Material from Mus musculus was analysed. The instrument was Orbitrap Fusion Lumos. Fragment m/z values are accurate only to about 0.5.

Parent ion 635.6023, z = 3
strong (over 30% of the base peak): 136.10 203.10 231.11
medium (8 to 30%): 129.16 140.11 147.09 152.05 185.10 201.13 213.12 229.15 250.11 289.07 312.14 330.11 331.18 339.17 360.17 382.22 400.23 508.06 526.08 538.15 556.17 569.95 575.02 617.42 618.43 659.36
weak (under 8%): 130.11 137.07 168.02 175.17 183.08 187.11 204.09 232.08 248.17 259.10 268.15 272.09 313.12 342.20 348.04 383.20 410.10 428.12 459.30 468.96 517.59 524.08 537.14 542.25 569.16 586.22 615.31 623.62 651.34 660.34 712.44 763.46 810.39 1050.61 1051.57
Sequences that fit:
- TEEVLSPDGS(ph)PSKS(ph)PSK: good
Modifications: phosphorylation on S10 and phosphorylation on S14
Theoretical neutral mass: 1903.7853 Da
Precursor mass error: -0.1 ppm
Intensity explained: 35%
Source protein: Gamma-adducin (Add3, Q9QYB5)
Residues: 668-684
Neutral mass: 1903.785 Da
Residues the ladder does not order: T1-E2, L5-S6, P7-S10, P11-S14, P15-S16
Matched peaks: {"129.16": "y1-18", "147.09": "y1", "203.10": "a2", "213.12": "b2-18", "231.11": "b2", "331.18": "y3", "342.20": "b3-18", "360.17": "b3", "400.23": "y4-98", "459.30": "b4", "468.96": "y9-98^2", "575.02": "y11-98^2 or y10^2", "618.43": "y12-98^2", "659.36": "b6", "660.34": "b6 isotope", "712.44": "y7-98", "810.39": "y7"}